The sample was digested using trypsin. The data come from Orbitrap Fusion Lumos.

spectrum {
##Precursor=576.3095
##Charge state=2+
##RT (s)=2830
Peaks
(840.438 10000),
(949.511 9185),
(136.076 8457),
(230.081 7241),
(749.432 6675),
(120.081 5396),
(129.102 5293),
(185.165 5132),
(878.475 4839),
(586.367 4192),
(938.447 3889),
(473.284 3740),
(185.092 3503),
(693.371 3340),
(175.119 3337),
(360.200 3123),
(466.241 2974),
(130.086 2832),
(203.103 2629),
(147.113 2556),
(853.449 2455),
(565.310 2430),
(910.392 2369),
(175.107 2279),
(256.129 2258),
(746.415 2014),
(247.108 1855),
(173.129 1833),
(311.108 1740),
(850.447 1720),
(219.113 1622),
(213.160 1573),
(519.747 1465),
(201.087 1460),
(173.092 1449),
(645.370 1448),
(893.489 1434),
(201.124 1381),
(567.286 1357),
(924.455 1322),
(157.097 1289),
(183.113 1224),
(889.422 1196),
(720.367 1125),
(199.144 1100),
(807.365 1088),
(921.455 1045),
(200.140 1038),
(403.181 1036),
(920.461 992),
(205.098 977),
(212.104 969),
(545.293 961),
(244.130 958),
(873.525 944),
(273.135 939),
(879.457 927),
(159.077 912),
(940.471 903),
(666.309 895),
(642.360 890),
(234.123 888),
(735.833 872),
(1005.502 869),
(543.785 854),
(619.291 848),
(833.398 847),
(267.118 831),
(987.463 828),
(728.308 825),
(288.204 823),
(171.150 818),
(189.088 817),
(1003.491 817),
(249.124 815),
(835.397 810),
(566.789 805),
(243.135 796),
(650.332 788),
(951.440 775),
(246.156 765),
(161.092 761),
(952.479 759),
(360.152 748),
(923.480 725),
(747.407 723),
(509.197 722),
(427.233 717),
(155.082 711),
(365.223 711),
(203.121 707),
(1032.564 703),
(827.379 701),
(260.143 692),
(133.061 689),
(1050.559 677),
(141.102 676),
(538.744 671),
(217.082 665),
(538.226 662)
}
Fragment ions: 136.076 immonium Y, 175.107 a2, 175.119 y1, 185.092 b2-H2O, 203.103 b2, 256.129 b3-H2O, 360.200 y3, 403.181 b4, 473.284 y4, 586.367 y5, 749.432 y6, 878.475 y7, 949.511 y8, 1050.559 y9
Top candidate: TTAEYLLANR
ID confidence: firm, 99%
Elemental formula: C50H82N14O17 | Share of listed intensity explained: 30% | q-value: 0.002 | Neutral mass: 1150.604 Da